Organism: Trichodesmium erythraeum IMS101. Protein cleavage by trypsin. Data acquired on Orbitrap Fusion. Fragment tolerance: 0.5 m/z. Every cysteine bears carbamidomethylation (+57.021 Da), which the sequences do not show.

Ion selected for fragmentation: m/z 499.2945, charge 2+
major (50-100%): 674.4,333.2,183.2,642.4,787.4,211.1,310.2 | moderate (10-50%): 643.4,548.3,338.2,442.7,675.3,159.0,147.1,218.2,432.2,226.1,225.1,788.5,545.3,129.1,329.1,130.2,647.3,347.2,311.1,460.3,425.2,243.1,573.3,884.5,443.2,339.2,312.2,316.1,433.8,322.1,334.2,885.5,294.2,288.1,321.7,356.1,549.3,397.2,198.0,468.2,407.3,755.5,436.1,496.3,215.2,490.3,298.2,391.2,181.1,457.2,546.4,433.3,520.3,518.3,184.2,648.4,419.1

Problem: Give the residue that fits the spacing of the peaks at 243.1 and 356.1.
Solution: The observed gap, 113.0, agrees with the residue mass of leucine or isoleucine (L/I), 113.1.

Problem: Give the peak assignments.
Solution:
y1	147.1
y2	333.2
y3	432.2
y4	545.3
y5	642.4
y5++	321.7
y6	755.5
b2	243.1
b3	356.1
y1-H2O	129.1
y2-NH3	316.1
b2-H2O	225.1
b2-NH3	226.1
b3-H2O	338.2
b5-H2O	548.3
b6-H2O	647.3
a2	215.2
a4	425.2
p-H2O++	490.3
imm W	159.0
y3 isotope	433.3
y4 isotope	546.4
y5 isotope	643.4

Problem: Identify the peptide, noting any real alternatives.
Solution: QNLPLVWK [very high]

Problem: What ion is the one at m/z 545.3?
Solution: It is y4 at m/z 545.3: the last 4 residues (LVWK), charge 1+.

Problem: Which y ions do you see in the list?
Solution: y1, y2, y3, y4, y5 and y6.